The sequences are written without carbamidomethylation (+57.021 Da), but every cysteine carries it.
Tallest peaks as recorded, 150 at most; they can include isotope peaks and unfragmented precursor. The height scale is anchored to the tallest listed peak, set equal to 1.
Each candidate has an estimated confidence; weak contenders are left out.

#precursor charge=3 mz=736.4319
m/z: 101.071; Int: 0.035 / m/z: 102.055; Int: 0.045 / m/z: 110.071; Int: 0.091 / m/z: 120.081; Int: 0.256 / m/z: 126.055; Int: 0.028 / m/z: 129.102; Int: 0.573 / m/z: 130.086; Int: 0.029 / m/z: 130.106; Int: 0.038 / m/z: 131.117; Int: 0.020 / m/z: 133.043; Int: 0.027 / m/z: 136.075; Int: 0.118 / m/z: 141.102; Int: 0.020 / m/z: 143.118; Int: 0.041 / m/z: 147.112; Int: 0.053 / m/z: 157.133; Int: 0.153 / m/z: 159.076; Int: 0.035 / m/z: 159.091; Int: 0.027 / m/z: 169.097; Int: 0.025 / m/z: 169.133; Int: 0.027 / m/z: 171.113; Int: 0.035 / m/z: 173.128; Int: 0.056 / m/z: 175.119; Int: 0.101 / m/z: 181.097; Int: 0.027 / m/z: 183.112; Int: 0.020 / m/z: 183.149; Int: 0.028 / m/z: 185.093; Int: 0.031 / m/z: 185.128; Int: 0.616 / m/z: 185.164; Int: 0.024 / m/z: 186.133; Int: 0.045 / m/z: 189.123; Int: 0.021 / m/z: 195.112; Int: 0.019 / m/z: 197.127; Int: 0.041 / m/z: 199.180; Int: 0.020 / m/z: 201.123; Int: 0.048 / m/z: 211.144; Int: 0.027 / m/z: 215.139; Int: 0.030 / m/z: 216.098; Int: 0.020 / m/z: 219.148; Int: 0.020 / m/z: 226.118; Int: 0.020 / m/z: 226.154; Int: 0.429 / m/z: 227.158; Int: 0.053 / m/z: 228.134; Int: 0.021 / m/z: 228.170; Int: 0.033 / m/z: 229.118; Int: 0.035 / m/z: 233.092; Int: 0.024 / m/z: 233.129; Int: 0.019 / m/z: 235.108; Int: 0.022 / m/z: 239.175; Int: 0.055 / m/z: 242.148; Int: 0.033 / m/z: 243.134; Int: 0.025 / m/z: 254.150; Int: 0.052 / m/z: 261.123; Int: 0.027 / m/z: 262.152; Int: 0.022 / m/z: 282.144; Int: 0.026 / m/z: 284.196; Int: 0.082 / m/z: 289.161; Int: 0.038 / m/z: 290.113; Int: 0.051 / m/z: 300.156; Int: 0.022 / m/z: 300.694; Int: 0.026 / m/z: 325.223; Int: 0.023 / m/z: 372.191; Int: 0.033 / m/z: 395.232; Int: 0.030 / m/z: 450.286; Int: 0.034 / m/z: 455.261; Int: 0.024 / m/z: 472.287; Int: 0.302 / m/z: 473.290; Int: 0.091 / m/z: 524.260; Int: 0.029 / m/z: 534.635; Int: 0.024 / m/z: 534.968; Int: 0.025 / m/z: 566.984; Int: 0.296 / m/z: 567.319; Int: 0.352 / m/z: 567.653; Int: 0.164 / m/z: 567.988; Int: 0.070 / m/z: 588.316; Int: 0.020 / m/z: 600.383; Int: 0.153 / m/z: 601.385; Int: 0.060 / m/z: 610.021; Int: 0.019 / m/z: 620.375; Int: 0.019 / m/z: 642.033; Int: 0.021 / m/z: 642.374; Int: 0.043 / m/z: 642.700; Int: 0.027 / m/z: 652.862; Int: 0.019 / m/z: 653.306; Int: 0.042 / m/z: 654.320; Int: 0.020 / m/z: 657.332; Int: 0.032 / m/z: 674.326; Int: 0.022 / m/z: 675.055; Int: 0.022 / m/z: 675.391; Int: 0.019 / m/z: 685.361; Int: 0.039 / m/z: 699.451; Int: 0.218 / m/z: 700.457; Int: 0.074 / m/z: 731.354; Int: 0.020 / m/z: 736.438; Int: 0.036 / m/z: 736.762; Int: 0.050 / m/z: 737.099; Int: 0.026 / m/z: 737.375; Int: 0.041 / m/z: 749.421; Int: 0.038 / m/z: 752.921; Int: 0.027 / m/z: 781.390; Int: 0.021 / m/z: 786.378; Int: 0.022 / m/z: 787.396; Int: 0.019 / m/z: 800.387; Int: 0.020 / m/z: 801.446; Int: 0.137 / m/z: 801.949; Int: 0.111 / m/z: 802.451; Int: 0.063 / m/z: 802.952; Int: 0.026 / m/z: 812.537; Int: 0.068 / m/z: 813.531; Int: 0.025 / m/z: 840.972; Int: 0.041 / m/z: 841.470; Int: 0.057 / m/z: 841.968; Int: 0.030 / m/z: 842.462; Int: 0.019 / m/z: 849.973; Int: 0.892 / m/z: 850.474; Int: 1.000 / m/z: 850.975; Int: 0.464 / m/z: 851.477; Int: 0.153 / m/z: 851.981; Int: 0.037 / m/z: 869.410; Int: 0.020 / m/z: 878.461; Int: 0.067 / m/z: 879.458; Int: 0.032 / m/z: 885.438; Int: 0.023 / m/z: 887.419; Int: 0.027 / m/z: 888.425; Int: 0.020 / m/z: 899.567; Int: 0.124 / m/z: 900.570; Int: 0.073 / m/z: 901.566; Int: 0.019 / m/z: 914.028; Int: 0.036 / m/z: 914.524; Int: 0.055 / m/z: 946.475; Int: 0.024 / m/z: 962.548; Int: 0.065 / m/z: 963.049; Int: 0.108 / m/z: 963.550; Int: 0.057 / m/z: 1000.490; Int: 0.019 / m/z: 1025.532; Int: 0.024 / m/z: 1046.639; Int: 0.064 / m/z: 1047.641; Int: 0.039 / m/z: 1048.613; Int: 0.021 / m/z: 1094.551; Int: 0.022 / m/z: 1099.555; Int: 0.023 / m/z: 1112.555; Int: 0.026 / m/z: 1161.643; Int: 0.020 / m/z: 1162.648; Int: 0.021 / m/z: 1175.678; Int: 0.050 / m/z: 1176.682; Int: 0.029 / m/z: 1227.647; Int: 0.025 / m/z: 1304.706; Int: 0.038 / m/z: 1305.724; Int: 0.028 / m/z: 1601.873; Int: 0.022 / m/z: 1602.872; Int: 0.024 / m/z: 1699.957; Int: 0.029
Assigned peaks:
mz,ion
175.119,y1
262.152,y2
472.287,y4
600.383,y5
300.694,y5^2+
699.451,y6
812.537,y7
899.567,y8
450.286,y8^2+
1046.639,y9
1175.678,y10
652.862,y11^2+
752.921,y13^2+
1601.873,y14
801.446,y14^2+
849.973,y15^2+
914.028,y16^2+
962.548,y17^2+
642.033,y17^3+
675.055,y18^3+
185.128,b2
284.196,b3
1161.643,b11
455.261,y4-NH3
228.134,y4-NH3^2+
840.972,y15-H2O^2+
157.133,a2
143.118,int. AV-CO
169.133,int. VP-CO
171.113,int. AV
173.128,int. SI-CO
183.112,int. SI-H2O
183.149,int. PI-CO
185.093,int. PS
195.112,int. PP
197.127,int. VP
201.123,int. SI
211.144,int. PI
215.139,int. IE-CO
226.154,int. PK
228.170,int. VK
235.108,int. FS
243.134,int. IE
282.144,int. PPS
325.223,int. VPK
620.375,int. PKPPSI
102.055,imm(E)
120.081,imm(F)
186.133,b2 iso1
227.158,int. PK iso1
473.290,y4 iso1
601.385,y5 iso1
675.391,y18^3+ iso1
700.457,y6 iso1
801.949,y14^2+ iso1
802.451,y14^2+ iso2
802.952,y14^2+ iso3
841.470,y15-H2O^2+ iso1
841.968,y15-H2O^2+ iso2
850.474,y15^2+ iso1
850.975,y15^2+ iso2
851.477,y15^2+ iso3
900.570,y8 iso1
901.566,y8 iso2
914.524,y16^2+ iso1
963.049,y17^2+ iso1
963.550,y17^2+ iso2
1047.641,y9 iso1
1162.648,b11 iso1
1176.682,y10 iso1
1602.872,y14 iso1
Sequence: IAVPKPPSIEEFSIVKPISR
How sure: 0.99
Molecular formula: C103H171N25O28
Theoretical neutral mass: 2206.2725 Da
Share of listed intensity explained: 66%
Backbone bonds with an ion: 16 of 19
Protein: Serine/threonine-protein kinase greatwall (MASTL, Q96GX5)
Residues: 24-43
Residues the ladder does not order: I1-A2, S8-I9, P17-I18

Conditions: Organism(s): Homo sapiens. Sample conditions: run type: fraction series; strain: MHCC97H; material: cells; health: hepatocellular carcinoma; method: Q Exactive, data-dependent LC-MS/MS. Fragmentation was done with HCD.